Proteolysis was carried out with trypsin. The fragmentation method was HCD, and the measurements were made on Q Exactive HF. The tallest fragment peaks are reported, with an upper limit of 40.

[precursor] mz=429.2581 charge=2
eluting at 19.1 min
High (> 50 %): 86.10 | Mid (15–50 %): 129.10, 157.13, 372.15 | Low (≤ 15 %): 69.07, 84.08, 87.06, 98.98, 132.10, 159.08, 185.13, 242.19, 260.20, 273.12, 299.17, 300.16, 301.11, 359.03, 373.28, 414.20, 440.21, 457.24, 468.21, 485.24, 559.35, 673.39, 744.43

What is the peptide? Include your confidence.
IANE[+57.0215]LKL - very likely, 90%

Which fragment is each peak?
132.10: y1, 260.20: y2, 373.28: y3, 559.35: y4, 673.39: y5, 744.43: y6, 185.13: b2, 299.17: b3, 485.24: b4, 242.19: y2-18, 468.21: b4-17, 157.13: a2, 457.24: a4, 273.12: int NE[+57.0215]-28, 300.16: int E[+57.0215]L, 301.11: int NE[+57.0215], 372.15: int ANE[+57.0215], 414.20: int NE[+57.0215]L, 84.08: immonium K-17, 86.10: immonium L/I, 87.06: immonium N

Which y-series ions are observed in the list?
y1, y2, y3, y4, y5 and y6.

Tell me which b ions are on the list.
b2, b3 and b4.

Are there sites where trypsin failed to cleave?
After K6; 1 in total.